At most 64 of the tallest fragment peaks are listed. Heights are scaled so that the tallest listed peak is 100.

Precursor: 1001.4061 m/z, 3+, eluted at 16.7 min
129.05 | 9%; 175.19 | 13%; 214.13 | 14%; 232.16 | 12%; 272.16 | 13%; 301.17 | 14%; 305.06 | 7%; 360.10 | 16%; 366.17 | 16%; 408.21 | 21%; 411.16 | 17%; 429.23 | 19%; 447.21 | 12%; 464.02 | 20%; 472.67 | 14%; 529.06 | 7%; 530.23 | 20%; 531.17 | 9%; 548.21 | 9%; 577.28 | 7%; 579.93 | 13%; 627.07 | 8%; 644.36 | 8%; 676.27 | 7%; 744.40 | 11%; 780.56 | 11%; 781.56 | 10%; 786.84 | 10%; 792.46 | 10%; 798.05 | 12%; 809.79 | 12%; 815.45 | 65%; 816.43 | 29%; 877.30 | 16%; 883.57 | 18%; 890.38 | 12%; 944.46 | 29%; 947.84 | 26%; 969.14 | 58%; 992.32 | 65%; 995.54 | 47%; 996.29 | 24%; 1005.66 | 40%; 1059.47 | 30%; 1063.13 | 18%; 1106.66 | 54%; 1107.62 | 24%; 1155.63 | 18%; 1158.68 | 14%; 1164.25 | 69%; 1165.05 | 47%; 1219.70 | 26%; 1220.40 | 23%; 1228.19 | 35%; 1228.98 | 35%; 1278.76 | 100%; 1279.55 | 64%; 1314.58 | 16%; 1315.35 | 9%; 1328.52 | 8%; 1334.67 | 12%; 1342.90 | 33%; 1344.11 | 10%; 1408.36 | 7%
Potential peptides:
* GSSSGATQDSDSSATCSADEVDEPEGGDKGR, probability 0.99
Modifications: none
Molecular formula: C113H180N36O58S
Calculated monoisotopic mass: 3001.1963 Da
Intensity explained: 53%
Bond coverage: 14 of 30
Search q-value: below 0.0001
Protein match: Nuclear receptor corepressor 2 (Ncor2, Q9WU42)
Neutral mass: 3001.196 Da
Order taken from the database: G1-S4, G5-A6, S12-D19, P24-D28, K29-G30
Ion assignments: y1+ = 175.19; b3-H2O+ or y2-H2O+ = 214.13; y2+ or b3+ = 232.16; b4-H2O+ = 301.17; y3+ = 360.10; y8++ = 408.21; b6-H2O+ = 429.23; b6+ = 447.21; y9++ = 472.67; b7-H2O+ or y10++ = 530.23; b7+ = 548.21; y11++ = 579.93; y12++ = 644.36; b8+ = 676.27; y8+ = 815.45; y8+ 13C = 816.43; y9+ = 944.46; precursor-H2O+++ = 995.54; y20++ = 1005.66; y10+ = 1059.47; y21++ = 1063.13; y22++ = 1106.66; y11+ = 1158.68; y23++ = 1164.25; b14-H2O+ = 1220.40; y24++ = 1228.19; y25++ = 1278.76; y27++ = 1342.90

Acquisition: Sample organism: Mus musculus. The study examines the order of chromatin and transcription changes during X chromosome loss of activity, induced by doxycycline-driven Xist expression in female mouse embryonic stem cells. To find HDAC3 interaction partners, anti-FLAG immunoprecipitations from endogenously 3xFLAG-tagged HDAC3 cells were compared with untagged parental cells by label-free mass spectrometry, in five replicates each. Experimental condition: strain: TX1072 female embryonic stem cell line or derived clone; material: embryonic stem cell nuclear extract; extract: anti-FLAG immunoprecipitation, on-bead digest. The sample was digested using trypsin. Spectra were recorded on Orbitrap Fusion using HCD fragmentation. Fragment m/z values are accurate only to about 0.5.